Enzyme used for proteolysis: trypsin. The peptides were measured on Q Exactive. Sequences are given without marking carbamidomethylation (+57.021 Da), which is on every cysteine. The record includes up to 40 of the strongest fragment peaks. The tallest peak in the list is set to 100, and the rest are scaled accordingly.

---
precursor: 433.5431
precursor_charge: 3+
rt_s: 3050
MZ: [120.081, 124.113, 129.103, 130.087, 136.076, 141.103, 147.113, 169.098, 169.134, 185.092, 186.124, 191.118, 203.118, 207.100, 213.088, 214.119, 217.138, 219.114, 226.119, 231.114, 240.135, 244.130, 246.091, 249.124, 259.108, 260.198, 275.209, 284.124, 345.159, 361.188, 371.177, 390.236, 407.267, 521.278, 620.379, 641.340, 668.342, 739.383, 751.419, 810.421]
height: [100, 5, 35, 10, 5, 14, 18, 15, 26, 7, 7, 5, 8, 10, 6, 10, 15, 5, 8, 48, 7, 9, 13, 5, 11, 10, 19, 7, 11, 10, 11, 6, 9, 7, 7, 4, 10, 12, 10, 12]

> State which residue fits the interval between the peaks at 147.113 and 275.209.
The gap is 128.096, which matches lysine (K), residue mass 128.095.

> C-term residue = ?
Lysine, i.e. K.

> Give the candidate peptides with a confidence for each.
EFDPAAFMDKK - 99%

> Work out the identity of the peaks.
y1 (147.113), y2 (275.209), y3 (390.236), y4 (521.278), y5 (668.342), y6 (739.383), y7 (810.421), y1-H2O (129.103), y1-NH3 (130.087), y6-H2O 2+ (361.188), b2-H2O (259.108), a2 (249.124), int PA-CO (141.103), int PA (169.098), int DP-CO (185.092), int AF-CO (191.118), int DP (213.088), int AF (219.114), int PAA (240.135), int DK (244.130), int DPA (284.124), imm(F) (120.081)

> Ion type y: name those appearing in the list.
y1, y2, y3, y4, y5, y6 and y7.

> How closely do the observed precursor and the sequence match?
Expected m/z 433.5410; deviation +4.8 ppm.

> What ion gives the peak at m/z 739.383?
The peak at m/z 739.383 is assigned to y6, which represents the last 6 residues (AFMDKK), charge 1+.

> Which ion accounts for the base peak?
Ion imm(F) is the peak at m/z 120.081: the immonium ion of phenylalanine.